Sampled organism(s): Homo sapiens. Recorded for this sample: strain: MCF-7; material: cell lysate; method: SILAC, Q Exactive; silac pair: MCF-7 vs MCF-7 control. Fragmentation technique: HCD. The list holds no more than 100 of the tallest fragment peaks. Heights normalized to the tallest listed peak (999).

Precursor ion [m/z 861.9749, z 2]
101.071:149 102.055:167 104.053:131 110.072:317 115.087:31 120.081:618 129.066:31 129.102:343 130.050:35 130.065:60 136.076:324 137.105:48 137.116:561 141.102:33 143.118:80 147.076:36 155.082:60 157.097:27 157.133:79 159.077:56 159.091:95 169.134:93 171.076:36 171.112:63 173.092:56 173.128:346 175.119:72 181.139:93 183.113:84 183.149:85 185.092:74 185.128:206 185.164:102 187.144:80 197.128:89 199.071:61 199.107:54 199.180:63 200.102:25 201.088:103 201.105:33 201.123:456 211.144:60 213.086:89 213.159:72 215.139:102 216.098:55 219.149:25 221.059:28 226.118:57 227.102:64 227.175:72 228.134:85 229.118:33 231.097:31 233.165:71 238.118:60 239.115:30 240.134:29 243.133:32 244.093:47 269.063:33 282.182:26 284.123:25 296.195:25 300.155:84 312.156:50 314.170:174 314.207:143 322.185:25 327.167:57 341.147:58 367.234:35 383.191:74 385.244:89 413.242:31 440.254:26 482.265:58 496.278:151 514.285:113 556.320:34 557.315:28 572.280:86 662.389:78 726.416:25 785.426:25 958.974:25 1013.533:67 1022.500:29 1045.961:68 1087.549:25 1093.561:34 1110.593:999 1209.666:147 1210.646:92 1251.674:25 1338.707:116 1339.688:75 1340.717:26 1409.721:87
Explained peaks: 101.071 (Q immonium) | 102.055 (E immonium) | 120.081 (F immonium) | 136.076 (Y immonium) | 157.133 (internal LA-CO) | 169.134 (internal VP-CO) | 171.112 (internal PT-CO) | 173.092 (internal AE-CO) | 173.128 (a2) | 175.119 (y1) | 183.113 (b2-H2O) | 185.128 (internal LA) | 185.164 (internal VL-CO) | 197.128 (internal VP) | 199.107 (internal PT) | 201.088 (internal AE) | 201.123 (b2) | 213.159 (internal VL) | 229.118 (internal EV) | 296.195 (b3-H2O) | 300.155 (internal AEV) | 314.170 (internal LAE) | 314.207 (b3) | 322.185 (y2) | 327.167 (internal PTQ) | 367.234 (b4-H2O) | 385.244 (b4) | 413.242 (internal VLAE) | 496.278 (b5-H2O) | 514.285 (b5) | 572.280 (y4) | 1013.533 (y8) | 1093.561 (y9-NH3) | 1110.593 (y9) | 1209.666 (y10) | 1338.707 (y11) | 1409.721 (y12)
Top hit: TVLAEVPTQLVSYFR
Match confidence: 99%
PTMs: none
Theoretical neutral mass: 1721.9352 Da
Error: +0.0 ppm
Backbone bonds with an ion: 9 of 14
Protein: Copine-1 (CPNE1, Q99829)
Protein positions: 500-514
Stretches of unproven order: T1-V2, T8-V11, S12-Y13